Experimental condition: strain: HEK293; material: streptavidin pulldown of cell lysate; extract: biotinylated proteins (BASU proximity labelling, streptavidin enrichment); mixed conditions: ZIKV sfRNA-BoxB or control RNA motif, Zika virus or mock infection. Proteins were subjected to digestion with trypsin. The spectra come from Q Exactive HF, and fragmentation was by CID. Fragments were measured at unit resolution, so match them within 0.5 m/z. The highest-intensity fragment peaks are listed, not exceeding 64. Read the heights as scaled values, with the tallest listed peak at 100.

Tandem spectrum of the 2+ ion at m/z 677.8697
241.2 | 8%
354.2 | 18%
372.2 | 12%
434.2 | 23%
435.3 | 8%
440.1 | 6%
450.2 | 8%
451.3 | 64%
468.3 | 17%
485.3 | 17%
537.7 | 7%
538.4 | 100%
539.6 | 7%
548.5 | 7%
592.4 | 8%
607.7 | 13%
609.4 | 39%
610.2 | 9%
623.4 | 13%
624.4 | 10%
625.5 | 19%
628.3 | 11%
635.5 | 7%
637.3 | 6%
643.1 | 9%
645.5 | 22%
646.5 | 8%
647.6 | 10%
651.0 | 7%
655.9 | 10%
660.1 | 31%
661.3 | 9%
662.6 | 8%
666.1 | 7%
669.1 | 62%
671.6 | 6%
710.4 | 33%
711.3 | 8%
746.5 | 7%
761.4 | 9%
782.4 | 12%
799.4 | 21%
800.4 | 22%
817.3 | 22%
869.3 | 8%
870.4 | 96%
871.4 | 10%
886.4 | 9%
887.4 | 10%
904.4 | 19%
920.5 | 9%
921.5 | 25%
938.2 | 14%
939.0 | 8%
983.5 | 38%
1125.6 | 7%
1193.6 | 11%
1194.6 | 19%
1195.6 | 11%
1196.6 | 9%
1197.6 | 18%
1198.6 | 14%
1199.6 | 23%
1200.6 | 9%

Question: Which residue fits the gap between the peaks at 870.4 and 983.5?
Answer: Measured gap 113.1 versus residue mass 113.1: a match to leucine or isoleucine (L/I).

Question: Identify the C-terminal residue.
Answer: Lysine, i.e. K.

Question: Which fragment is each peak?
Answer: {"y1": 451.3, "y2": 538.4, "y3": 609.4, "y4": 710.4, "y5": 870.4, "y6": 983.5, "b4": 372.2, "b5": 485.3, "b7": 746.5, "b8": 817.3, "b9": 904.4, "y1-NH3": 434.2, "b3-H2O": 241.2, "b4-H2O": 354.2, "b5-NH3": 468.3, "b6-NH3": 628.3, "b8-H2O": 799.4, "b8-NH3": 800.4, "b9-H2O": 886.4, "b9-NH3": 887.4, "parent-H2O 2+": 669.1, "y1-NH3 isotope": 435.3, "y2 isotope": 539.6, "y3 isotope": 610.2, "y4 isotope": 711.3, "y5 isotope": 871.4}

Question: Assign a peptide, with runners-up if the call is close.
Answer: {"NGSLIC[Carbamidomethyl]TASK[TMTpro]": 0.99}

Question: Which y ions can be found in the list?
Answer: y1, y2, y3, y4, y5 and y6.

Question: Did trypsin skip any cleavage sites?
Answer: None.

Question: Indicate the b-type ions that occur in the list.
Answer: b4, b5, b7, b8 and b9.